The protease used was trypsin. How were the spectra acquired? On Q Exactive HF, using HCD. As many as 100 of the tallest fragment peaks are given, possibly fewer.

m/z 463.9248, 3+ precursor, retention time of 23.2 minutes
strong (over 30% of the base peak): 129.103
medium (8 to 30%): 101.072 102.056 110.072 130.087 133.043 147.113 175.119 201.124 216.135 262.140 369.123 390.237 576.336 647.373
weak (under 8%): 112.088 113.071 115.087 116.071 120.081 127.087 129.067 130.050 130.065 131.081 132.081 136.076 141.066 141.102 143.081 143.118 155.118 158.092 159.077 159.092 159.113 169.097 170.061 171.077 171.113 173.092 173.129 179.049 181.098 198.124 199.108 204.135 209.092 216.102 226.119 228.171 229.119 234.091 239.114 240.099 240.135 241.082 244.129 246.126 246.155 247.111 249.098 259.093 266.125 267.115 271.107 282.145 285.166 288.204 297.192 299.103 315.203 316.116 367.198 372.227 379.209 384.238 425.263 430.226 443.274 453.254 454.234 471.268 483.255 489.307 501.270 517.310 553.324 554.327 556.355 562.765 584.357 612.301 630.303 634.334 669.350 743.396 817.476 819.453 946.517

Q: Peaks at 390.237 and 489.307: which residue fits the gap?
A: Peak-to-peak difference 99.070; matches valine (V), residue mass 99.068.

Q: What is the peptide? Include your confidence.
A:
#1 SKVEEGLASVKDK - 0.99

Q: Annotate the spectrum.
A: 129.103 is y1-H2O, 647.373 is y6, 262.140 is y2, 576.336 is y5, 147.113 is y1, 390.237 is y3, 130.087 is y1-NH3, 102.056 is imm. E, 216.135 is b2, 489.307 is y4, 244.129 is y2-H2O, 630.303 is b6, 372.227 is y3-H2O, 297.192 is b3-H2O, 612.301 is b6-H2O, 817.476 is y8, 946.517 is y9, 198.124 is b2-H2O, 315.203 is b3, 316.116 is internal EEG, 743.396 is b7, 199.108 is b2-NH3

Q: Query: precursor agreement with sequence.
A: The theoretical m/z is 463.9243, which gives an error of +1.1 ppm.

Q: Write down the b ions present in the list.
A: b2, b3, b6 and b7.